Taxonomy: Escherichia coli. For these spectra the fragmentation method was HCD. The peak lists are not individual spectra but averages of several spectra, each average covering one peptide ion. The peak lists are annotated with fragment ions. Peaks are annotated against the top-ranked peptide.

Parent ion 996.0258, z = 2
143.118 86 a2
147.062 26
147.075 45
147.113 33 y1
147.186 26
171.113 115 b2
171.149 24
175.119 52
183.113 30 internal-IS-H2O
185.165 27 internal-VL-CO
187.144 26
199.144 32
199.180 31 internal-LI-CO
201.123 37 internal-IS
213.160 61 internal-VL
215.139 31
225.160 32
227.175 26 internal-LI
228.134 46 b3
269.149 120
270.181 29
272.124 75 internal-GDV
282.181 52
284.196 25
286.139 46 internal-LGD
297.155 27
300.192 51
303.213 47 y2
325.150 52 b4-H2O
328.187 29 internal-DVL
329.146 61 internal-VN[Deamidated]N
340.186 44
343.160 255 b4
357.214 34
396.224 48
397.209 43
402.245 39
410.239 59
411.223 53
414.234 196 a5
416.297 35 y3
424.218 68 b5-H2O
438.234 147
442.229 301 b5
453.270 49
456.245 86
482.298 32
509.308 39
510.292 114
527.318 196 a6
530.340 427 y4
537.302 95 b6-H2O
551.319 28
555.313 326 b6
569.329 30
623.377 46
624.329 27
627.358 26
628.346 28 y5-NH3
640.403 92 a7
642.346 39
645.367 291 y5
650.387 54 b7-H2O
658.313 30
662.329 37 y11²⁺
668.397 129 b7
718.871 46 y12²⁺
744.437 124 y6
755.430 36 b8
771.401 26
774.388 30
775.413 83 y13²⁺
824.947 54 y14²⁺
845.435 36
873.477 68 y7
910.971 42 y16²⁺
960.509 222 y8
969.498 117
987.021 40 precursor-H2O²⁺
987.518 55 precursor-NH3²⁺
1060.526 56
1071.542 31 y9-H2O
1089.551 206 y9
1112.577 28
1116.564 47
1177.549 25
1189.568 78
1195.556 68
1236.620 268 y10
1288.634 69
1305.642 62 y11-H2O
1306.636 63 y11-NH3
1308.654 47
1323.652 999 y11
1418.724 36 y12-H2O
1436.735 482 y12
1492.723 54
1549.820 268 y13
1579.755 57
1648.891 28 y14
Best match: GLGDVLISFESEVN[Deamidated]NIRK (98%)
Mods: deamidation on N14
Molecular formula: C87H143N23O30
Intensity explained: 74%
Backbone bonds with an ion: 16 of 17
Protein match: Thiosulfate-binding protein (cysP, P16700)
Residues whose order the peaks leave open: G1-L2